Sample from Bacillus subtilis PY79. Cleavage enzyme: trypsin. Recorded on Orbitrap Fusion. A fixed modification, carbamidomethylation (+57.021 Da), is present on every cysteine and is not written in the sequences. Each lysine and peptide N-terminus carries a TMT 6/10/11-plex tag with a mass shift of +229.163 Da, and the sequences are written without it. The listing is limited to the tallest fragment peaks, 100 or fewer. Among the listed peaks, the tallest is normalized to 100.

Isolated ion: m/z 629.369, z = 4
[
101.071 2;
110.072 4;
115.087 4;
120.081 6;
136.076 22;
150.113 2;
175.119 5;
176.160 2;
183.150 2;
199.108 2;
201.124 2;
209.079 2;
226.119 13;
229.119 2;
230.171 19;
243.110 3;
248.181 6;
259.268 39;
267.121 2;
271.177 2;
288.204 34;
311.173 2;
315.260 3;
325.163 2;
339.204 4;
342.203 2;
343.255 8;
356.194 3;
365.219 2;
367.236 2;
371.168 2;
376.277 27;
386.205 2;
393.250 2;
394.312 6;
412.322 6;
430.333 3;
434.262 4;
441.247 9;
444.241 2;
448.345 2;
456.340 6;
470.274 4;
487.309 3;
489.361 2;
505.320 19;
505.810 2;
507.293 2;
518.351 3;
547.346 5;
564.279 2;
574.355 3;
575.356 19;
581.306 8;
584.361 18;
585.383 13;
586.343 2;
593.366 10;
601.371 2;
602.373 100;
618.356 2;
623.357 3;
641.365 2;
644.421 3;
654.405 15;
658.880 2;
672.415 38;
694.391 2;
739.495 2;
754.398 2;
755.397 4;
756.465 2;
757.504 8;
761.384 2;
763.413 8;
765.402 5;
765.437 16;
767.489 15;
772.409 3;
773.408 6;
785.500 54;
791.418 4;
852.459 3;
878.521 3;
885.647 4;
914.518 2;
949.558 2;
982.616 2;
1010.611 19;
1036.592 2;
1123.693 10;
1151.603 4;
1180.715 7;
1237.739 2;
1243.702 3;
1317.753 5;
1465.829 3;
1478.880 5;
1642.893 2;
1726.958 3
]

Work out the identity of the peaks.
[(376.277, "y_1"), (505.320, "y_2"), (602.373, "y_3"), (765.437, "y_4"), (878.521, "y_5"), (949.558, "y_6"), (1036.592, "y_7"), (343.255, "b_1"), (456.340, "b_2"), (585.383, "b_3"), (672.415, "b_4"), (785.500, "b_5"), (1010.611, "b_7"), (1123.693, "b_8"), (1180.715, "b_9"), (1237.739, "b_10"), (1478.880, "b_12"), (487.309, "y_2-H2O"), (584.361, "y_3-H2O"), (658.880, "y_10-H2O²⁺"), (654.405, "b_4-H2O"), (767.489, "b_5-H2O"), (315.260, "a_1"), (644.421, "a_4"), (757.504, "a_5"), (982.616, "a_7"), (201.124, "int. SL"), (226.119, "int. PQ"), (243.110, "int. GGQ"), (339.204, "int. LPQ"), (356.194, "int. QLGG"), (386.205, "int. GQLS"), (581.306, "int. PQLGGQ"), (101.071, "Imm-Q"), (136.076, "Imm-Y"), (230.171, "tag ion")]

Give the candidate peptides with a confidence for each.
IIESLPQLGGQLSALYPEK, almost certain

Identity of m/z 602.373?
m/z 602.373 is due to y_3, that is, the last 3 residues (PEK), charge 1+.

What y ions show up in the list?
y1, y2, y3, y4, y5, y6 and y7.